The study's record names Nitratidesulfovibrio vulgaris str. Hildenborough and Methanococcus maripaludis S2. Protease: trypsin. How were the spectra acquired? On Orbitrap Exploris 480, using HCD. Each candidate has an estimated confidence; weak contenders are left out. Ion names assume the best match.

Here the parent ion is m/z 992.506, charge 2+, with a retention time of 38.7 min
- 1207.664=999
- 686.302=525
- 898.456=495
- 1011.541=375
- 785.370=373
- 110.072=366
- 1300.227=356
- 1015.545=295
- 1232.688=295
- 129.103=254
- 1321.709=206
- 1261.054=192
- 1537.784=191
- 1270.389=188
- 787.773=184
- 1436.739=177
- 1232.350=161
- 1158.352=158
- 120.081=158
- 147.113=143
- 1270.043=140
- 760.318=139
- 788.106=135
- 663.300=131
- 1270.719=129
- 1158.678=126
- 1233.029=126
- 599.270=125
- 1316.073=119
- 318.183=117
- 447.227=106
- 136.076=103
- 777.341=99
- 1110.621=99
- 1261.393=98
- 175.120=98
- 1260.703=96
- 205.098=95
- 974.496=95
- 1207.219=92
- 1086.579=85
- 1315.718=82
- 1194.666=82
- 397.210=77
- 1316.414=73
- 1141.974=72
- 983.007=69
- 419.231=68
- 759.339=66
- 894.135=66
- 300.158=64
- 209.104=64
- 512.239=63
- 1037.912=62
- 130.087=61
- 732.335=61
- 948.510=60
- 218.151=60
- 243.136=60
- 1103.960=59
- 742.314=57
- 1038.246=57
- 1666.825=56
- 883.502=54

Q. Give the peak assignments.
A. 147.113 -> y1 +K | 397.210 -> y3 +SY | 512.239 -> y4 +D | 599.270 -> y5 +S | 686.302 -> y6 +S | 785.370 -> y7 +V | 898.456 -> y8 +L | 1011.541 -> y9 +L | 1110.621 -> y10 +V | 1207.664 -> y11 +P | 1321.709 -> y12 +N | 1436.739 -> y13 +D | 1537.784 -> y14 +T | 1666.825 -> y15 +E | 205.098 -> b2 +FG | 318.183 -> b3 +L | 447.227 -> b4 +E | 663.300 -> b6 +TD | 777.341 -> b7 +N | 129.103 -> y1-H2O | 130.087 -> y1-NH3 | 759.339 -> b7-H2O | 760.318 -> b7-NH3 | 419.231 -> a4 | 243.136 -> internal LE | 300.158 -> internal GLE | 120.081 -> immonium F | 136.076 -> immonium Y

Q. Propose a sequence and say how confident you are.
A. FGLETDNPVLLVSSDSYK (prob. 0.99)

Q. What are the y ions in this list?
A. y1, y3, y4, y5, y6, y7, y8, y9, y10, y11, y12, y13, y14 and y15.

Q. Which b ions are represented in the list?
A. b2, b3, b4, b6 and b7.

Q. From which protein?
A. GH3 auxin-responsive promoter (MMP0458, Q6M015, Methanococcus maripaludis), residues 445 to 462.